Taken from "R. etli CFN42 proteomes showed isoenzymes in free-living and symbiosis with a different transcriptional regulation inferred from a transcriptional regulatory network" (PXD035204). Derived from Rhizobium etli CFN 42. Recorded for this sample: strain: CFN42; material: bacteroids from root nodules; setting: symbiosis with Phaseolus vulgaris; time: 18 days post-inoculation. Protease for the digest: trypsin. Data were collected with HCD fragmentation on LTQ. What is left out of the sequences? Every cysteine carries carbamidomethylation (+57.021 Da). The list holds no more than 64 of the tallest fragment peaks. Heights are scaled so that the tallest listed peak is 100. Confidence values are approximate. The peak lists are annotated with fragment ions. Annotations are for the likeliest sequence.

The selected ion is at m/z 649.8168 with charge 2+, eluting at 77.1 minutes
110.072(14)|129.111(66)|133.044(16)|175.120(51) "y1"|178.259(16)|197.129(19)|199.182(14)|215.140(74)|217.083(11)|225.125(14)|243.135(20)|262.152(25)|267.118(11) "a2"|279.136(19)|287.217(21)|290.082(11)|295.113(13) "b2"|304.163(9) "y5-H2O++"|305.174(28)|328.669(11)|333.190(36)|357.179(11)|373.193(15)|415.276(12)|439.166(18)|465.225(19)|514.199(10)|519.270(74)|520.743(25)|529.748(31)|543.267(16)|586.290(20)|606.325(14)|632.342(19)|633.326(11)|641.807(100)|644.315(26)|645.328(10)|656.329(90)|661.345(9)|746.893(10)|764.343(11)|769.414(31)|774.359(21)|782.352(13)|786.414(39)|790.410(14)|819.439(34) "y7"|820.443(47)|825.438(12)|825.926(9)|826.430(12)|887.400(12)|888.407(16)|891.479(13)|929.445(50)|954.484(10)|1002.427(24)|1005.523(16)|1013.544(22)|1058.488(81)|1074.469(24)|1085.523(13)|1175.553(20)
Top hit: M[+15.9949]FNAPPSTVYR
Assignment confidence: 90%
Runners-up: nothing close
Modified residues: oxidation on M1
Molecular formula: C58H87N15O17S
Calculated monoisotopic mass: 1297.6125 Da
Precursor mass error: +5.0 ppm
Backbone bonds with an ion: 3 of 10
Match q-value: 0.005
Stretches of unproven order: M1-F2, N3-A4, P5-Y10
Probably co-isolated: EIECLHWASR (2+), giving b2 243.135, y2 262.152, y3 333.190, y4 519.270, y5 656.329, y6 769.414, b6 782.352, y7 929.445, y8 1058.488